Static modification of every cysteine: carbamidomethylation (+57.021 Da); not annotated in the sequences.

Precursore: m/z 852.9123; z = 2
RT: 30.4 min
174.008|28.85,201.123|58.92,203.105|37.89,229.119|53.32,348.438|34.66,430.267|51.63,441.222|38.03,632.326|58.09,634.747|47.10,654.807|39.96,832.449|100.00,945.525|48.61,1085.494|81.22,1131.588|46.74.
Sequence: VEETDGQ(+0.98)LSLN(+0.98)SPVSK - probable
Modified residues: deamidation on Q7 and deamidation on N11
Formula: C71H117N17O31
Monoisotopic mass: 1703.8101 Da
Mass error: -0.1 ppm
Intensity explained: 58%
Bonds covered: 6 of 15
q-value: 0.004
Measured neutral mass: 1703.810 Da
Assignments:
430.267: y(4)
632.326: y(6) +N(+0.98)S
832.449: y(8) +SL
945.525: y(9) +L
1131.588: y(11) +GQ(+0.98)
229.119: b(2) +VE
201.123: a(2)

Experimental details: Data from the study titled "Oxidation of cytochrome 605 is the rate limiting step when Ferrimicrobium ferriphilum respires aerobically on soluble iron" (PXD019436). This sample is of Ferrimicrobium acidiphilum DSM 19497 origin. Recorded for this sample: strain: DSM 19497; material: cells. Peptides were generated by digestion with trypsin. Fragmentation by HCD; spectra measured on Orbitrap Fusion.